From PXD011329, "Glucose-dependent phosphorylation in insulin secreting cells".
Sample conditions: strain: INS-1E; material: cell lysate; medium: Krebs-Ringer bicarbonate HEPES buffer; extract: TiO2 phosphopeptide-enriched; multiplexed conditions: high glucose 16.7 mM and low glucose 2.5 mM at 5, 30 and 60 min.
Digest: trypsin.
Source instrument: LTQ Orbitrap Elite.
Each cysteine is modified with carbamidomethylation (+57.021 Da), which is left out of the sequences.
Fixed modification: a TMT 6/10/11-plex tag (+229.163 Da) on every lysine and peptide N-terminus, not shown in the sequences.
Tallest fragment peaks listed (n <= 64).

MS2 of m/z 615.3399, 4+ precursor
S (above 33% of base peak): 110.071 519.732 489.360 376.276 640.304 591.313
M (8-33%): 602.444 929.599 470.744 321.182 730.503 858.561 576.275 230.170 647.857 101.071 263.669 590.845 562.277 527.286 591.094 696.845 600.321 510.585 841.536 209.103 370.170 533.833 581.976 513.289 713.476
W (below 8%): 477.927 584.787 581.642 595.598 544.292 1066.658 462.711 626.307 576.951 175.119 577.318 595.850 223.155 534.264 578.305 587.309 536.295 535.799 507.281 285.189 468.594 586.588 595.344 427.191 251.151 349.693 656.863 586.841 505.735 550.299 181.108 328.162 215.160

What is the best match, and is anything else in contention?
RAS(ph)DGGANIQLHAQQLLK (prob. 0.99)

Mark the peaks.
101.07: Q immonium; 110.07: H immonium; 181.11: internal HA-CO; 209.10: internal HA; 223.16: internal LH-CO; 230.17: whole tag; 251.15: internal LH; 263.67: b3-H3PO4++; 321.18: b4-H3PO4++; 328.16: internal AQQ; 349.69: b5-H3PO4++; 370.17: b4++; 376.28: y1; 427.19: b6++; 462.71: b7++; 470.74: b8-H3PO4++; 489.36: y2; 510.59: b12+++; 519.73: b8++; 527.29: b9-H3PO4++; 533.83: y7++; 534.26: b13+++; 576.28: b9++; 576.95: b14+++; 590.85: parent-H3PO4++++; 591.09: parent-H3PO4++++ isotope; 591.31: b10-H3PO4++; 602.44: y3; 640.30: b10++; 647.86: b11-H3PO4++; 696.85: b11++; 713.48: y4-NH3; 730.50: y4; 841.54: y5-NH3; 858.56: y5; 929.60: y6; 1066.66: y7

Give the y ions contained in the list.
y1, y2, y3, y4, y5, y6 and y7.

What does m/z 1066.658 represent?
The peak at m/z 1066.658 is assigned to y7, which represents the last 7 residues (HAQQLLK), charge 1+.